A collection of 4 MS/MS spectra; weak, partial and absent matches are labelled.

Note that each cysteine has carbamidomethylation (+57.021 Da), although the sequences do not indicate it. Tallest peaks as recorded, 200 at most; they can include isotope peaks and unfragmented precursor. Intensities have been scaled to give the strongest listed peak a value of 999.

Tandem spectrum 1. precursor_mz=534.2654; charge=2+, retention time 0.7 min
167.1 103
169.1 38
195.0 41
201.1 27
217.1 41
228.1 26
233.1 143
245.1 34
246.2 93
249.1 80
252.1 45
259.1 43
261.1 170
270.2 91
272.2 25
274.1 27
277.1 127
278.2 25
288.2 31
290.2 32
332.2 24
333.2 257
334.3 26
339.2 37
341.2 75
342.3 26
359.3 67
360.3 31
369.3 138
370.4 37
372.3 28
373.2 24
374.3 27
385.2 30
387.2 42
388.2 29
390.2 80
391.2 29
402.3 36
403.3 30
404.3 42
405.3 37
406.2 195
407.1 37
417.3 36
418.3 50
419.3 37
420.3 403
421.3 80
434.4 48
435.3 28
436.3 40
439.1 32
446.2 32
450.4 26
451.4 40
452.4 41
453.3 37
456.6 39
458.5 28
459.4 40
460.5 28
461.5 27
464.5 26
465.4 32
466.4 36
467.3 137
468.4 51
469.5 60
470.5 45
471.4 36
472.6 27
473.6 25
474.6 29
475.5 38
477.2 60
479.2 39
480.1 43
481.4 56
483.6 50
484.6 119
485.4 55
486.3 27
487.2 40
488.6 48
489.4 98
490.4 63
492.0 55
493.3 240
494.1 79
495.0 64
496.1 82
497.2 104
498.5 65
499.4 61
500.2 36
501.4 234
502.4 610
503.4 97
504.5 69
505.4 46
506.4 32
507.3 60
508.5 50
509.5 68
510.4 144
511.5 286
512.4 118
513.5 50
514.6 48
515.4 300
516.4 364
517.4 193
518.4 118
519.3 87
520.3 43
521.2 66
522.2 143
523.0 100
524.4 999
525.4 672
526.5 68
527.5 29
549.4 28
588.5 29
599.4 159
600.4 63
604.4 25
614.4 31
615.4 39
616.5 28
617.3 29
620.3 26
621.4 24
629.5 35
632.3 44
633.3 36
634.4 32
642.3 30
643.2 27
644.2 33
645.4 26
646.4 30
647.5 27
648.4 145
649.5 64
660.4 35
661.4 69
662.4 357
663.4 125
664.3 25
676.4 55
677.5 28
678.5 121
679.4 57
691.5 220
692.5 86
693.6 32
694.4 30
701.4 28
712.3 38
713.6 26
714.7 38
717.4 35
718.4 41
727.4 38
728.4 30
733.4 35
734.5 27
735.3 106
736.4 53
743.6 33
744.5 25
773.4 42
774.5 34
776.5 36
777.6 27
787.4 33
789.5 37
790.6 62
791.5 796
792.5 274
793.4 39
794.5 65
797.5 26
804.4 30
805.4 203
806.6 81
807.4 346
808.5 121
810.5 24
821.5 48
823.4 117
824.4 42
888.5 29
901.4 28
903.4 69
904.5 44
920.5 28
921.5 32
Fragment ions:
- y(2) +VK, 246.2
- y(3) +S, 333.2
- y(4) +S, 420.3
- y(6) +EI, 662.4
- y(7) +E, 791.5
- b(2) +M[+31.9898]L, 277.1
- b(3) +E, 406.2
- b(5) +EI, 648.4
- b(6) +S, 735.3
- b(2)-H2O, 259.1
- b(7)-H2O, 804.4
- b(8)-H2O, 903.4
- a(2), 249.1
- b(3) 13C, 407.1
- y(4) 13C, 421.3
- b(5) 13C, 649.5
- y(6) 13C, 663.4
- b(6) 13C, 736.4
- y(7) 13C, 792.5
Likeliest peptide: M[+31.9898]LEEISSVK
Confidence: 90%
Lower-ranked matches: nothing close
Bonds covered: 5 of 8
Neutral mass: 1066.516 Da

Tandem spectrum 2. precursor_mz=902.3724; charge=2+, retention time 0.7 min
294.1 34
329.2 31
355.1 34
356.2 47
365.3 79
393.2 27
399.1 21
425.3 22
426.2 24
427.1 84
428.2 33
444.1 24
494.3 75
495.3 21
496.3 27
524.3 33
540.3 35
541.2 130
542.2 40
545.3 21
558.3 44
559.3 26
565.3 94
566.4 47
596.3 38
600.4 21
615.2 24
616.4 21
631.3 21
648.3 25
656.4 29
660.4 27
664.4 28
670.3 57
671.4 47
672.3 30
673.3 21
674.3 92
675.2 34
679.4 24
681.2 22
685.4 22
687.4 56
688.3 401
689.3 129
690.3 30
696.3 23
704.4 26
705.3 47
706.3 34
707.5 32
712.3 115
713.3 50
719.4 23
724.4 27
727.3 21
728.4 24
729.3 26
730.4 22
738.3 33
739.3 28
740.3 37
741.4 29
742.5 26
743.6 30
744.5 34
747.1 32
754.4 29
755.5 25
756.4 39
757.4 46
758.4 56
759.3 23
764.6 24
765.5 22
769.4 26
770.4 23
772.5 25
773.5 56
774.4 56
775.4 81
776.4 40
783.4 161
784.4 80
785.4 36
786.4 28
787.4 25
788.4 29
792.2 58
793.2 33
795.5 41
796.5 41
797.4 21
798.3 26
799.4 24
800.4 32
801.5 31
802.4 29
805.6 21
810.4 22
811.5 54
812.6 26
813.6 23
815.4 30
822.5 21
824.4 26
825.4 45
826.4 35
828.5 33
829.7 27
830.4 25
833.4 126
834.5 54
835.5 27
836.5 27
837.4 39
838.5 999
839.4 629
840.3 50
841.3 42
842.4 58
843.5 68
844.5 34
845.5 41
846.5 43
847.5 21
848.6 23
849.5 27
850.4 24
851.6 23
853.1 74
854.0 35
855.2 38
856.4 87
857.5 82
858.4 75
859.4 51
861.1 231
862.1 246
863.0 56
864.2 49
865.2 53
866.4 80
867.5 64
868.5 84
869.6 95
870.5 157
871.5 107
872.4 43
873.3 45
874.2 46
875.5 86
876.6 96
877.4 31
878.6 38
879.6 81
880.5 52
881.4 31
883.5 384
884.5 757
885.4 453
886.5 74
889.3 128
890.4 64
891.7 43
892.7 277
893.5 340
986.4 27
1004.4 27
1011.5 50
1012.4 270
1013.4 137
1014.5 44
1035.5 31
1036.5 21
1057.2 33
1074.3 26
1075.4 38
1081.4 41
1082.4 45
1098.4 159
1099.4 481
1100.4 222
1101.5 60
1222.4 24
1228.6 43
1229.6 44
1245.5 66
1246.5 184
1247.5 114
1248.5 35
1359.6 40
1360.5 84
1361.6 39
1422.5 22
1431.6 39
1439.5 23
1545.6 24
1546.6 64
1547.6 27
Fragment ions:
- y(2) +FK, 294.1
- y(4) +EA, 494.3
- y(5) +A, 565.3
- y(6) +M[+15.9949], 712.3
- y(7) +A, 783.4
- y(9) +N[+0.9840]N, 1012.4
- y(10) +S, 1099.4
- y(11) +F, 1246.5
- y(12) +N, 1360.5
- y(13) +A, 1431.6
- y(14) +D, 1546.6
- y(15)++ +E, 838.5
- b(4), 444.1
- b(5) +N, 558.3
- b(6) +F, 705.3
- b(7) +S, 792.2
- b(13), 1439.5
- y(10)-H2O, 1081.4
- y(11)-H2O, 1228.6
- b(3)-H2O, 355.1
- b(4)-H2O, 426.2
- b(4)-NH3, 427.1
- b(5)-H2O, 540.3
- b(5)-NH3, 541.2
- b(6)-NH3, 688.3
- b(7)-NH3, 775.4
- b(8)-H2O, 889.3
- b(10)-H2O, 1074.3
- b(11)-NH3, 1222.4
- b(13)-NH3, 1422.5
- precursor-H2O++, 893.5
- b(4)-NH3 13C, 428.2
- y(4) 13C, 495.3
- b(5)-NH3 13C, 542.2
- y(5) 13C, 566.4
- b(6)-NH3 13C, 689.3
- y(6) 13C, 713.3
- b(7)-NH3 13C, 776.4
- y(7) 13C, 784.4
- b(7) 13C, 793.2
- b(8)-H2O 13C, 890.4
- y(9) 13C, 1013.4
- y(10) 13C, 1100.4
- y(11) 13C, 1247.5
- y(12) 13C, 1361.6
- y(14) 13C, 1547.6
Likeliest peptide: QEDANFSN[+0.9840]NAM[+15.9949]AEAFK
Confidence: 85%
Lower-ranked matches: QEDANFSNN[+0.9840]AM[+15.9949]AEAFK, probability 15%
The site of the modification is ambiguous.
Bonds covered: 13 of 15
Neutral mass: 1802.730 Da

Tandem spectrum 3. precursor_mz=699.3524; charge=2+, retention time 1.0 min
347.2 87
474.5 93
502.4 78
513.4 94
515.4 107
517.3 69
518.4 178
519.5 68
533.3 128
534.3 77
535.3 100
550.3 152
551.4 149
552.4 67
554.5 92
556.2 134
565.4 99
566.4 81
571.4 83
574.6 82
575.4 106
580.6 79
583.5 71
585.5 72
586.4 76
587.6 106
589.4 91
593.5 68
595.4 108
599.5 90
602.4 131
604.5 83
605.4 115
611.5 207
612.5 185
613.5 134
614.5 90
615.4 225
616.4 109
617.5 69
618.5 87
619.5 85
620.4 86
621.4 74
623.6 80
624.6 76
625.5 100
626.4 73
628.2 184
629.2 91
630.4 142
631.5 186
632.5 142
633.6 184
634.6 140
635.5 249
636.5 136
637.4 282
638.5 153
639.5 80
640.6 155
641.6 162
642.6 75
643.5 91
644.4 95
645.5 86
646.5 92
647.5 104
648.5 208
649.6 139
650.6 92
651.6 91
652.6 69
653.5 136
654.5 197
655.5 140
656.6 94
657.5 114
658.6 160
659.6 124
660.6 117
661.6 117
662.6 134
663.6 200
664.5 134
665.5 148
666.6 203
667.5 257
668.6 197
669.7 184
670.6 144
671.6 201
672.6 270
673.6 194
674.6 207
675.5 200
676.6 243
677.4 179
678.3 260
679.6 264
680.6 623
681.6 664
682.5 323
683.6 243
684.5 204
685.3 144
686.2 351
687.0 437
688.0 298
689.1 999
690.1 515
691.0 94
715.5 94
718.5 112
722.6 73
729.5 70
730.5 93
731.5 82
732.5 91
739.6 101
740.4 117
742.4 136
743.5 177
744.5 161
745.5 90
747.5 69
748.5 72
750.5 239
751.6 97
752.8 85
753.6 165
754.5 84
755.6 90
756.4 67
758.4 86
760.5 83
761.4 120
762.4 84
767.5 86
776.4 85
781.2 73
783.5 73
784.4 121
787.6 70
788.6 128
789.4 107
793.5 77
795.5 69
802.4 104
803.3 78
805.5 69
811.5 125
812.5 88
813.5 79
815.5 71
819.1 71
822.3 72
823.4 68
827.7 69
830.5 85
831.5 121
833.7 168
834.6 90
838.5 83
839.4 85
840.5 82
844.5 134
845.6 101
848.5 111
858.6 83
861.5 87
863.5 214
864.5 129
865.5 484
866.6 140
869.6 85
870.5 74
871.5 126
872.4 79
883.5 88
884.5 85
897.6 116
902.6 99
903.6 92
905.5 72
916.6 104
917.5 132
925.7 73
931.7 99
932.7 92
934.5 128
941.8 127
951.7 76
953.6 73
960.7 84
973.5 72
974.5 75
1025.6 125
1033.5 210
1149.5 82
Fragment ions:
- y(4), 550.3
- y(5) +S, 637.4
- y(6) +I, 750.5
- y(7) +I, 863.5
- y(8) +A, 934.5
- y(10) +SQ, 1149.5
- b(5), 535.3
- b(6) +I, 648.5
- b(7) +I, 761.4
- b(8) +S, 848.5
- b(9) +G, 905.5
- b(10) +Q, 1033.5
- b(5)-H2O, 517.3
- b(5)-NH3, 518.4
- b(5)-NH3 13C, 519.5
- y(5) 13C, 638.5
- y(6) 13C, 751.6
- y(7) 13C, 864.5
Likeliest peptide: TFSQAIISGQW[+31.9898]K
Confidence: 85%
Lower-ranked matches: nothing close
Bonds covered: 8 of 11
Neutral mass: 1396.690 Da

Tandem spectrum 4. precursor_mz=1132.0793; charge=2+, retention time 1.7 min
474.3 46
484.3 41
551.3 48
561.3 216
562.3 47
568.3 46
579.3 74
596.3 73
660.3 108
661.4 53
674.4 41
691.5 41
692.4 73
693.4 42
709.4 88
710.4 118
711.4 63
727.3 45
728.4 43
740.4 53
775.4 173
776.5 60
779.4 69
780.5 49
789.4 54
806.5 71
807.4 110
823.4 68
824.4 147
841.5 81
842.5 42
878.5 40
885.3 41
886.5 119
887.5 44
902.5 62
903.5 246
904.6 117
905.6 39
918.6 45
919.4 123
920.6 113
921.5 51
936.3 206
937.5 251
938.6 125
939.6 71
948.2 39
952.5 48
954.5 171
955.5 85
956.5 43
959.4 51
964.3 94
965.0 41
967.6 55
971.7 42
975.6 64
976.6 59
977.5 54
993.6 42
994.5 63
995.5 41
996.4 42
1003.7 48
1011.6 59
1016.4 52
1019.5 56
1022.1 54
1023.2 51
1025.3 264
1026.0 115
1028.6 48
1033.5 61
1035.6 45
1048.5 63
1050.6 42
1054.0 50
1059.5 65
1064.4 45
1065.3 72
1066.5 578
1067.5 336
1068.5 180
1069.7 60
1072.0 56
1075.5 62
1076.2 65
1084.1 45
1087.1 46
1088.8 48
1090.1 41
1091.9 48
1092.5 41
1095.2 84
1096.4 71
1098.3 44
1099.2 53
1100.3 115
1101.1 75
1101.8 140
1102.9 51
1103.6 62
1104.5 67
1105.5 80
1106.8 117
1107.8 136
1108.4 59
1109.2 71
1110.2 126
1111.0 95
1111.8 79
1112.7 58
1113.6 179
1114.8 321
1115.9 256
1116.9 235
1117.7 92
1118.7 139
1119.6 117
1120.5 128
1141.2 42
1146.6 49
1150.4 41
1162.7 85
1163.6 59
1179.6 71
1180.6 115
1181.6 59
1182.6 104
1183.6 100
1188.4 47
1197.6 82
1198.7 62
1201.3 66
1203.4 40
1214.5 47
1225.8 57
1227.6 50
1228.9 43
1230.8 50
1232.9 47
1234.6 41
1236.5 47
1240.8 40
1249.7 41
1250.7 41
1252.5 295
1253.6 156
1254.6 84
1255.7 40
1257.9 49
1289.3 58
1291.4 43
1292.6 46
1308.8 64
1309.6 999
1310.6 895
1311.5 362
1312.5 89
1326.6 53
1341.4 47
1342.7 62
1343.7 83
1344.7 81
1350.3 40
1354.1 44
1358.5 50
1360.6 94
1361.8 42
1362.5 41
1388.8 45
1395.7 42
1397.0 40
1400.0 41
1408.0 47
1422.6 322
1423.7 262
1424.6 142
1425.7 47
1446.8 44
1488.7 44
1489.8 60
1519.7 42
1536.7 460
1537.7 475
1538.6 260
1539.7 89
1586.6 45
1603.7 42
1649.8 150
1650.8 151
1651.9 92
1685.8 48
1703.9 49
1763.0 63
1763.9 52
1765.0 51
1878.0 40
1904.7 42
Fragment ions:
- y(4), 474.3
- y(5) +S, 561.3
- y(6) +V, 660.3
- y(7) +D, 775.4
- y(8) +Q, 903.5
- y(9) +Y, 1066.5
- y(10) +W, 1252.5
- y(11) +G, 1309.6
- y(12) +L, 1422.6
- y(13) +N, 1536.7
- y(14) +L, 1649.8
- y(15) +L, 1763.0
- y(16) +N[+0.9840], 1878.0
- b(7), 727.3
- b(8) +N, 841.5
- b(9) +L, 954.5
- b(10) +G, 1011.6
- b(11) +W, 1197.6
- b(12) +Y, 1360.6
- b(13) +Q, 1488.7
- b(14) +D, 1603.7
- y(8)-NH3, 886.5
- y(10)-H2O, 1234.6
- y(11)-NH3, 1292.6
- y(13)-NH3, 1519.7
- b(6)-H2O, 596.3
- b(7)-NH3, 710.4
- b(8)-H2O, 823.4
- b(8)-NH3, 824.4
- b(9)-NH3, 937.5
- b(10)-H2O, 993.6
- b(10)-NH3, 994.5
- b(11)-H2O, 1179.6
- b(11)-NH3, 1180.6
- b(12)-H2O, 1342.7
- b(12)-NH3, 1343.7
- b(15)-NH3, 1685.8
- y(5) 13C, 562.3
- y(6) 13C, 661.4
- b(7)-NH3 13C, 711.4
- y(7) 13C, 776.5
- b(8) 13C, 842.5
- y(8)-NH3 13C, 887.5
- y(8) 13C, 904.6
- b(9)-NH3 13C, 938.6
- b(9) 13C, 955.5
- b(10)-NH3 13C, 995.5
- y(9) 13C, 1067.5
- b(11)-NH3 13C, 1181.6
- b(11) 13C, 1198.7
- y(10) 13C, 1253.6
- y(11) 13C, 1310.6
- b(12)-NH3 13C, 1344.7
- b(12) 13C, 1361.8
- y(12) 13C, 1423.7
- y(13) 13C, 1537.7
- y(14) 13C, 1650.8
- y(15) 13C, 1763.9
Likeliest peptide: LTGNN[+0.9840]LLNLGWYQDVSDVLK
Confidence: 65%
Lower-ranked matches: LTGN[+0.9840]NLLNLGWYQDVSDVLK, probability 25%
The site of the modification is ambiguous.
Neutral mass: 2262.144 Da

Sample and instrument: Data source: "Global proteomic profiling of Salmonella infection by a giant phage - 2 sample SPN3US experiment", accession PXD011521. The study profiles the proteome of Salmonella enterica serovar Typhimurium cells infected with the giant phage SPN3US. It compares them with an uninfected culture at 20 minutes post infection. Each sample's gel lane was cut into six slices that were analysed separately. Cleaved with trypsin. MS instrument: LTQ Orbitrap Velos. Low-resolution MS/MS; allow 0.5 m/z on fragment masses.